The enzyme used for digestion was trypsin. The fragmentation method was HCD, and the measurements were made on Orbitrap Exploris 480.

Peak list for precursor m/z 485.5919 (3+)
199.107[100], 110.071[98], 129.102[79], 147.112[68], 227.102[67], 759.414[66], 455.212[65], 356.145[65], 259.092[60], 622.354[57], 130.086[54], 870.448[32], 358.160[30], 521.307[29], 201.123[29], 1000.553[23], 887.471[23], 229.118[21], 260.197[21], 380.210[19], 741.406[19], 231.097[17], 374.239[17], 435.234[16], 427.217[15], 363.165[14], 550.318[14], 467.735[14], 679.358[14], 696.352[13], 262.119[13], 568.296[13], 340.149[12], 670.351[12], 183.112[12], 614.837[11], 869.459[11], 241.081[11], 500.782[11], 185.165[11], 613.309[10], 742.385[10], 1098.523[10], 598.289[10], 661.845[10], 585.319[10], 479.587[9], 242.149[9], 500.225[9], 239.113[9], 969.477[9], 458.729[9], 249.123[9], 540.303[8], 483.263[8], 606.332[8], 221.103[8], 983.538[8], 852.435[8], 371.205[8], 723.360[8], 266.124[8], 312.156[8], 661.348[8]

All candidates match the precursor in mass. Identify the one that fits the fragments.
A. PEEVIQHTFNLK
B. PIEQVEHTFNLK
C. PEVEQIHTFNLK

PEEVIQHTFNLK, labeled A.

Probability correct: 0.99
Peak labels: immonium H at 110.071, y1-H2O at 129.102, y1-NH3 at 130.086, y1 at 147.112, a2 at 199.107, internal-EV-CO at 201.123, internal-HT-H2O at 221.103, b2 at 227.102, internal-EV at 229.118, internal-EE-CO at 231.097, internal-HT at 239.113, internal-EE-H2O at 241.081, internal-IQ at 242.149, internal-TF at 249.123, internal-EE at 259.092, y2 at 260.197, internal-FN at 262.119, internal-QH at 266.124, internal-EEV-H2O at 340.149, b3 at 356.145, internal-EEV at 358.160, internal-TFN at 363.165, y6-H2O^2 at 371.205, y3 at 374.239, y6^2 at 380.210, a4 at 427.217, y7-H2O^2 at 435.234, b4 at 455.212, b8-H2O^2 at 458.729, b8^2 at 467.735, precursor-H2O^3 at 479.587, internal-HTFN at 500.225, y8^2 at 500.782, y4 at 521.307, a5 at 540.303, y9^2 at 550.318, b5 at 568.296, b10^2 at 598.289, y10^2 at 614.837, y5 at 622.354, y11-H2O^2 at 670.351, y11^2 at 679.358, b6 at 696.352, y6-H2O at 741.406, y6-NH3 at 742.385, y6 at 759.414, y7-H2O at 869.459, y7-NH3 at 870.448, y7 at 887.471, y8 at 1000.553